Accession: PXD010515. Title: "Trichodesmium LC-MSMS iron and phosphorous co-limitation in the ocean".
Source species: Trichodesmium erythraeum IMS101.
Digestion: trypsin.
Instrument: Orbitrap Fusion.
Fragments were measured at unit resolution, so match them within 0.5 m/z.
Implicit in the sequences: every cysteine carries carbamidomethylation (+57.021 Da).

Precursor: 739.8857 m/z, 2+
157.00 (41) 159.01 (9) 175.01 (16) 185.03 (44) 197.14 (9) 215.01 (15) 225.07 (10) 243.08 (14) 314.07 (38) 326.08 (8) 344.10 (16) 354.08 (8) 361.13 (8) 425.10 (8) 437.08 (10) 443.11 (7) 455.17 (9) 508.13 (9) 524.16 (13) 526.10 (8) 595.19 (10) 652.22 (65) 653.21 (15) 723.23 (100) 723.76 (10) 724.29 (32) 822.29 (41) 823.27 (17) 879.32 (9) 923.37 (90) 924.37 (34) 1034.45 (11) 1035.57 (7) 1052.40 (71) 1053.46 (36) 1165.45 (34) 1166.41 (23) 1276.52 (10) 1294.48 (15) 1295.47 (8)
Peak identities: a2 = 157.00; immonium W = 159.01; y1 = 175.01; b2 = 185.03; b3 = 314.07; y2-NH3 = 344.10; y2 = 361.13; y3 = 524.16; y4 = 595.19; y5 = 652.22; y5 M+1 = 653.21; y6 = 723.23; y7 = 822.29; y7 M+1 = 823.27; y8 = 923.37; y8 M+1 = 924.37; y9-H2O = 1034.45; y9-H2O M+1 = 1035.57; y9 = 1052.40; y9 M+1 = 1053.46; y10 = 1165.45; y10 M+1 = 1166.41; y11-H2O or a12 = 1276.52; y11 = 1294.48; y11 M+1 = 1295.47
Sequence: AIELETVAGAYWR
Assignment confidence: confident, 99%
Mods: none; Theoretical neutral mass: 1477.7565 Da; Precursor error: +0.2 ppm; Cleavages seen: 11 of 12; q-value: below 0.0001; Protein match: Threonine--tRNA ligase (thrS, Q115S7); Location: 154-166; Taxon: Trichodesmium erythraeum; Order taken from the database: A1-I2